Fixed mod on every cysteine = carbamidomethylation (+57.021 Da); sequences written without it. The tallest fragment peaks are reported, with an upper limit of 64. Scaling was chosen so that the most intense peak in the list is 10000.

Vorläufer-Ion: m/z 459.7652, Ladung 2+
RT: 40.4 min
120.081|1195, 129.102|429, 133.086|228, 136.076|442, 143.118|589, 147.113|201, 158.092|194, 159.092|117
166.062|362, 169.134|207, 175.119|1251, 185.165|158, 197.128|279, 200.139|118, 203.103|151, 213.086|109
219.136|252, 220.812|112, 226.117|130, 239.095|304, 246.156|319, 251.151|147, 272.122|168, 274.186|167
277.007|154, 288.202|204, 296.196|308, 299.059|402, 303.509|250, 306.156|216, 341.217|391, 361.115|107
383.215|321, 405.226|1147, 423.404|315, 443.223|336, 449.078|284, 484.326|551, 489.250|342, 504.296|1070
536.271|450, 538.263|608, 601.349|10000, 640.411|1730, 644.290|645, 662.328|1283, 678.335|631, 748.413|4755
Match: AVFPVVMR, almost certain
PTMs: none
Theoretical neutral mass: 917.5157 Da
Precursor mass error: +0.2 ppm
Cleavages seen: 6 of 7
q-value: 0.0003
Species: Chlamydomonas reinhardtii
Observed mass: 917.516 Da
Order not shown by the fragments: A1-V2
Matched peaks:
| m/z | ion |
|---|---|
| 120.081 | immonium F |
| 143.118 | a2 |
| 158.092 | y1-NH3 |
| 169.134 | int. PV-CO |
| 175.119 | y1 |
| 197.128 | int. PV |
| 296.196 | int. PVV |
| 306.156 | y2 |
| 405.226 | y3 |
| 504.296 | y4 |
| 601.349 | y5 |
| 748.413 | y6 |

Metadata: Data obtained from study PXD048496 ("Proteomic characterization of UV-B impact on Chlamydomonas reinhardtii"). Sample organism: Chlamydomonas reinhardtii. Sample conditions: material: cells, membrane-enriched pellet; treatment: control (UV-B blocked); time: 16 h; medium: High Salt Medium. The proteins were cleaved with trypsin. The instrument was Q Exactive HF.